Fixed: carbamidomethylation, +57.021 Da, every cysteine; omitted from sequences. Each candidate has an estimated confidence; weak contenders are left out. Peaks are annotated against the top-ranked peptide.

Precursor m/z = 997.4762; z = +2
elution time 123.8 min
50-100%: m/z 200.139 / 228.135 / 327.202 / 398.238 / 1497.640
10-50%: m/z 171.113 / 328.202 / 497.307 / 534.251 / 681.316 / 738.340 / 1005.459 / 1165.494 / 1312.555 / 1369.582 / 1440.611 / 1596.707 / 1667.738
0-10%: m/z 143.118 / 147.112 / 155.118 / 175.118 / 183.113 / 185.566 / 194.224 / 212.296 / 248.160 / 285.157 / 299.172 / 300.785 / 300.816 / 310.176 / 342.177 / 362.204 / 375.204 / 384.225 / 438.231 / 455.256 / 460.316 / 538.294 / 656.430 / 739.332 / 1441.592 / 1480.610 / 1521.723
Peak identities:
ion	m/z
y1	147.112
y2	248.160
y3	362.204
y5	534.251
y6	681.316
y7	738.340
y10	1005.459
y11	1165.494
y12	1312.555
y13	1369.582
y14	1440.611
y15	1497.640
y16	1596.707
y17	1667.738
b2	228.135
b3	327.202
b4	398.238
b5	497.307
y15-NH3	1480.610
b3-NH3	310.176
a2	200.139
int. VA-CO	143.118
int. VA	171.113
int. VGAG	285.157
int. AVGA	299.172
int. GLGF	375.204
Assignment: NIVAVGAGFCD[-18.0106]GLGFGDNTK
Assignment confidence: probable
PTMs: dehydration on D11
Monoisotopic mass: 1992.9364 Da
Precursor mass error: +0.7 ppm
Matched intensity: 83%
Bond coverage: 15 of 19
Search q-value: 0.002
From protein: Glycerol-3-phosphate dehydrogenase [NAD(+)], cytoplasmic (Gpd1, O35077)
Protein positions: 205-224
Taxon: Rattus norvegicus

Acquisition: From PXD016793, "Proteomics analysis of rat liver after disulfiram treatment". The sample was taken from Rattus norvegicus. Recorded for this sample: strain: Sprague-Dawley; material: liver; treatment: none (standard diet alone); dose: 0 mg/kg body weight; medium: standard diet; time: 12 weeks. The protease used was trypsin. Precursors were fragmented using HCD; instrument: Q Exactive.